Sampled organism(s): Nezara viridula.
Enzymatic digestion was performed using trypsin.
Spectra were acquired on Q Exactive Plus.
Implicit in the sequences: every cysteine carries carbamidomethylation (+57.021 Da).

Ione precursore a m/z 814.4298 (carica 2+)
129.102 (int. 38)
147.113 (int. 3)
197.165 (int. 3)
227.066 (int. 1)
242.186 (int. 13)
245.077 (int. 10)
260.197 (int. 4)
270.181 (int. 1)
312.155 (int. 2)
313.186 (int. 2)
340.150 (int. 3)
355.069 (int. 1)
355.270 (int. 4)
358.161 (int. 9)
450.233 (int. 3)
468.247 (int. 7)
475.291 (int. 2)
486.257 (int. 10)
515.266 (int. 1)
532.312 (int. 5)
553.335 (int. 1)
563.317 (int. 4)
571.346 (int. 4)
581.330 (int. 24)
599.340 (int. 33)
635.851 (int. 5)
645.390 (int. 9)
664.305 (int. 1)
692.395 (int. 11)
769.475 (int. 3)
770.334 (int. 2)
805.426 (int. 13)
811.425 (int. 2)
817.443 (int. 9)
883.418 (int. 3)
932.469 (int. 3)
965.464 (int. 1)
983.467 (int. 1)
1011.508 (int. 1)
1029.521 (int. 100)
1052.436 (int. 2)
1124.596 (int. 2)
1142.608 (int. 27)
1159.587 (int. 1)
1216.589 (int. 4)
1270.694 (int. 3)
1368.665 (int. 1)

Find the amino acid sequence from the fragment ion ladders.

The precursor sits at m/z 814.4298 with charge 2+, so the neutral mass is 1626.845 Da.

From a start of water plus a proton (19.018), the y ions read from the C-terminal end:
y1 147.113: +128.095 = K
y2 260.197: +113.084 = L/I
y4 475.291: +215.094 = perhaps N + T, or Q + S (order unknown)
y5 532.312: +57.021 = G
y6 645.390: +113.078 = L/I
y8 817.443: +172.053 = perhaps D + G (order unknown)
y9 932.469: +115.026 = D
y10 1029.521: +97.052 = P
y11 1142.608: +113.087 = L/I
y12 1270.694: +128.086 = K
End of the y ladder to MH+: 357.16 = a gap of unknown composition

Reading from the N-terminal end, the b series starts at a proton (1.007):
b2 245.077: +244.070 = perhaps D + E, or M(+15.99) + P (order unknown)
b3 358.161: +113.084 = L/I
b4 486.257: +128.096 = K
b5 599.340: +113.083 = L/I
b7 811.425: +212.085 = perhaps D + P (order unknown)
b9 983.467: +172.042 = perhaps D + G (order unknown)
b ion 1368.665: +385.198 = a gap of unknown composition
Last b -> MH+ - H2O (whole peptide): 241.18 = perhaps K + L/I (order unknown)

Combined: <gap 244.070>LKLPD<gap 172.042>LG<gap 215.094>LK. These steps give only the mass of each gap. I and L are not distinguished.

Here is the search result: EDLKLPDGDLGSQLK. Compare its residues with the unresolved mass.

244.070 Da is ED, whose residues add up to 244.070.
172.042 Da is GD, whose residues add up to 172.048.
215.094 Da is SQ, whose residues add up to 215.091.
Peptide mass: 1626.846 Da (calculated).

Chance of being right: 0.99
Identified fragments:
* 129.102 = y1-H2O
* 147.113 = y1
* 227.066 = b2-H2O
* 242.186 = y2-H2O
* 245.077 = b2
* 260.197 = y2
* 340.150 = b3-H2O
* 355.270 = internal-LKL
* 358.161 = b3
* 468.247 = b4-H2O
* 475.291 = y4
* 486.257 = b4
* 515.266 = y10^2+
* 532.312 = y5
* 571.346 = a5
* 581.330 = b5-H2O
* 599.340 = b5
* 635.851 = y12^2+
* 645.390 = y6
* 692.395 = y13^2+
* 805.426 = precursor-H2O^2+
* 811.425 = b7
* 817.443 = y8
* 932.469 = y9
* 965.464 = b9-H2O
* 983.467 = b9
* 1011.508 = y10-H2O
* 1029.521 = y10
* 1124.596 = y11-H2O
* 1142.608 = y11
* 1270.694 = y12
* 1368.665 = b13